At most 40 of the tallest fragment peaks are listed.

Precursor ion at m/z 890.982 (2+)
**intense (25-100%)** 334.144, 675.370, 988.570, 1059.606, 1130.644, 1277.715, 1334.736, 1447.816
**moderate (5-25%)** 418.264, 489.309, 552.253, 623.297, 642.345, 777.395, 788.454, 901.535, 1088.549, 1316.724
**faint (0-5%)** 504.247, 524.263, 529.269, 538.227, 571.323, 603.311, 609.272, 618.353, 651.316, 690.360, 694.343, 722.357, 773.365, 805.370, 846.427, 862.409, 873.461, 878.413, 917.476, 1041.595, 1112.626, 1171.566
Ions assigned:
418.264: y4
489.309: y5 +A
618.353: y6 +E
675.370: y7 +G
788.454: y8 +L
901.535: y9 +L
988.570: y10 +S
1059.606: y11 +A
1130.644: y12 +A
1277.715: y13 +F
1334.736: y14 +G
1447.816: y15 +I
334.144: b3 +VAM(diox)
504.247: b5 +IG
651.316: b6 +F
722.357: b7 +A
1041.595: y11-H2O
1112.626: y12-H2O
1316.724: y14-H2O
862.409: b9-H2O
Best match: VAM(diox)IGFAASLLGEALTGK
Confidence: probable, 85%
Other contenders: something else [outside chance, 15%]
Modifications: dioxidation on M3; Molecular formula: C79H133N19O25S; Calculated monoisotopic mass: 1779.9441 Da; Bond coverage: 12 of 17; Precursor neutral mass: 1779.949 Da; Order not fixed by the main ion series: V1-M3, L15-K18

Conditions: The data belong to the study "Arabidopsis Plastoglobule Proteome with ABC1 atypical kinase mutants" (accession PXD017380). The sample originates from Arabidopsis thaliana. Experimental condition: strain: Col-0; time: 2.5 weeks growth; medium: soil, 16 hour photoperiod. The sample was digested using trypsin. The instrument was Q Exactive.